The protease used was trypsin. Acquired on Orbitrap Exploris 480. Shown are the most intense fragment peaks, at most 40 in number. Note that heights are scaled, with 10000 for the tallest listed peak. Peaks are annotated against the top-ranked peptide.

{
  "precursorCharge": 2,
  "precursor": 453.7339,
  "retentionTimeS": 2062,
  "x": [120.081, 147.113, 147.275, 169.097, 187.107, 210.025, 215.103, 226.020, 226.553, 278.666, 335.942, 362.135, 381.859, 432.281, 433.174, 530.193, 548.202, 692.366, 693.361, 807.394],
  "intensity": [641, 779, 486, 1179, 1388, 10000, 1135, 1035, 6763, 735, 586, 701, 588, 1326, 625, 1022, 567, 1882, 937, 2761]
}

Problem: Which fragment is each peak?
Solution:
147.113 → y1
432.281 → y4
692.366 → y6
807.394 → y7
215.103 → b2
187.107 → a2
433.174 → META internal

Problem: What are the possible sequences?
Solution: {"VDMETAIK": "98%"}

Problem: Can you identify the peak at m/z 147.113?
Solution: That's y1 at m/z 147.113, in other words the last residue (K), charge 1+.

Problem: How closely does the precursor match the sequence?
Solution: The m/z should be 453.7337 in theory, so the error is +0.5 ppm.